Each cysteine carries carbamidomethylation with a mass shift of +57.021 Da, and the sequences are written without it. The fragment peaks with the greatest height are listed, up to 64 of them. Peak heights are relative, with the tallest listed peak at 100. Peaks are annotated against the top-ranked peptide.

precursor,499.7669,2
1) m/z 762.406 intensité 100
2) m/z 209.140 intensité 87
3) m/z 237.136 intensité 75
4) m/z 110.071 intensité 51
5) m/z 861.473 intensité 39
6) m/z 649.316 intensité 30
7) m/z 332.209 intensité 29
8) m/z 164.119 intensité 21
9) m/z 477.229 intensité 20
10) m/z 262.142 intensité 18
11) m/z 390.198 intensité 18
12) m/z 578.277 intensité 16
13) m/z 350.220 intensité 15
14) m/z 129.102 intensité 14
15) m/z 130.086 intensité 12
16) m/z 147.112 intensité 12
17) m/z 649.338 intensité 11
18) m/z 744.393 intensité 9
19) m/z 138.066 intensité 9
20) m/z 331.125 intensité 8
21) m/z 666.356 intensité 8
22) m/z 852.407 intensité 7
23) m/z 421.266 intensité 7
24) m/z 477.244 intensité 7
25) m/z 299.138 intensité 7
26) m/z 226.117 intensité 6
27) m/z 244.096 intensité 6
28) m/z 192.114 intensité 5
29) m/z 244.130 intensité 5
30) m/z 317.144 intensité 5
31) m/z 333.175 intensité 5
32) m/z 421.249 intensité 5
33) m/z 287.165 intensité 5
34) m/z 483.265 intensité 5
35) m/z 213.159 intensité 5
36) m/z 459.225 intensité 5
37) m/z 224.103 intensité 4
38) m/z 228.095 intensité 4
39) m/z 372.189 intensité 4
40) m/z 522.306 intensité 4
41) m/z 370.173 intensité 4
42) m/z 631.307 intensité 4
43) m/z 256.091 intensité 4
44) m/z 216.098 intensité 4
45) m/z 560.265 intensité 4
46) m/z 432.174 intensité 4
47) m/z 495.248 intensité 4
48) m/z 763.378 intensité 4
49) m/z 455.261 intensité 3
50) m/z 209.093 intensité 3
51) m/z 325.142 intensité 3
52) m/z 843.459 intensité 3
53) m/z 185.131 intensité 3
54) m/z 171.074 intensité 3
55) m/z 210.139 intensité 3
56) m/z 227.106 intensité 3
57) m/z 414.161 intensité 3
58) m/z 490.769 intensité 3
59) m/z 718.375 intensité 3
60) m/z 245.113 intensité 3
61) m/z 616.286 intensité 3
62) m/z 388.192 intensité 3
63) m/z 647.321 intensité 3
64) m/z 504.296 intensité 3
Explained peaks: 762.406 y8 | 209.140 a2 | 237.136 b2 | 110.071 immonium H | 861.473 y9 | 649.316 y7 | 332.209 b3-H2O | 477.229 y5 | 262.142 y2 | 390.198 y4 | 578.277 y6 | 350.220 b3 | 129.102 y1-H2O | 130.086 y1-NH3 | 147.112 y1 | 744.393 y8-H2O | 331.125 int. SGAD | 666.356 b7 | 852.407 b9 | 244.130 y2-H2O | 317.144 int. ATSG | 333.175 y3 | 421.249 b4 | 213.159 int. VI | 459.225 y5-H2O | 372.189 y4-H2O | 522.306 b5 | 631.307 y7-H2O | 216.098 int. SGA | 560.265 y6-H2O | 843.459 y9-H2O | 490.769 parent-H2O 2+ | 245.113 y2-NH3 | 504.296 b5-H2O
Peptide candidates: {"HVIATSGADK": 0.99}
PTMs: none; Molecular formula: C42H71N13O15; Share of listed intensity explained: 80%; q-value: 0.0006; Measured neutral mass: 997.519 Da; Residues the ladder does not order: none

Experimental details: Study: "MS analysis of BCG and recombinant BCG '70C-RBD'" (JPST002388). Sample details: organism: Mycobacterium bovis BCG; medium: Sauton medium; extract: SDS-PAGE gel band, in-gel trypsin digest. Proteins were digested with trypsin. Instrument of acquisition: TripleTOF 5600.